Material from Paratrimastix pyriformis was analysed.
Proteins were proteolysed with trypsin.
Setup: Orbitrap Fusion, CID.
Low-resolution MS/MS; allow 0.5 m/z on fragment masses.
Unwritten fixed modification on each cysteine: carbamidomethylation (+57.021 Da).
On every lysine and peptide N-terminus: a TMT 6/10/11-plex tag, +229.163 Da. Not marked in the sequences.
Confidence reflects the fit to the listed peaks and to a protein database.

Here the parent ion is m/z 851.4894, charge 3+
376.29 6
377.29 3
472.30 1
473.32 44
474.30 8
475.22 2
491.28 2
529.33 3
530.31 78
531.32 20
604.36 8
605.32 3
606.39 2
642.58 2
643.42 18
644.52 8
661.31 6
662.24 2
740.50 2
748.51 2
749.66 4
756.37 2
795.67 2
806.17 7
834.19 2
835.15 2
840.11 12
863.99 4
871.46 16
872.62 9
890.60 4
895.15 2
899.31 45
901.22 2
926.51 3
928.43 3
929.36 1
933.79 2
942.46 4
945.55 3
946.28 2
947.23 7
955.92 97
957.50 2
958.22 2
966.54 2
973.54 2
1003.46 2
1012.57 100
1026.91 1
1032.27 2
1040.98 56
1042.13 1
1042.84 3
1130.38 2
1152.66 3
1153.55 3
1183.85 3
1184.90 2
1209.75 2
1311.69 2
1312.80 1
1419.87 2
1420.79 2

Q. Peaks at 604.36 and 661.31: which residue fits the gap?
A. With a residue mass of 57.02, glycine (G) matches the gap of 56.95.

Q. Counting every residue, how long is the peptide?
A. 21 residues long.

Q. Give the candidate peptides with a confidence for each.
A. FNIGPIGPSAQADLDAILGPK (confidence 99%)

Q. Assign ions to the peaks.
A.
m/z 376.29: y1
m/z 473.32: y2
m/z 491.28: b2
m/z 530.31: y3
m/z 531.32: y3 M+1
m/z 604.36: b3
m/z 605.32: b3 M+1
m/z 643.42: y4
m/z 644.52: y4 M+1
m/z 661.31: b4
m/z 662.24: b4 M+1
m/z 871.46: b6
m/z 872.62: b6 M+1
m/z 899.31: b16++
m/z 928.43: b7
m/z 929.36: b7 M+1
m/z 942.46: y7
m/z 955.92: b17++
m/z 1040.98: b19++
m/z 1152.66: y9-H2O
m/z 1153.55: y9-NH3
m/z 1311.69: b11
m/z 1312.80: b11 M+1

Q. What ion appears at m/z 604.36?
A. The m/z 604.36 peak is b3, meaning the first 3 residues (FNI), charge 1+.

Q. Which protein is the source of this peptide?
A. Hydroxylamine reductase (PAPYR_324, A0ABQ8UZS3), residues 552 to 572.

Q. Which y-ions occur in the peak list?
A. y1, y2, y3, y4 and y7.

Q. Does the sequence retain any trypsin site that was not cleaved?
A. It has none.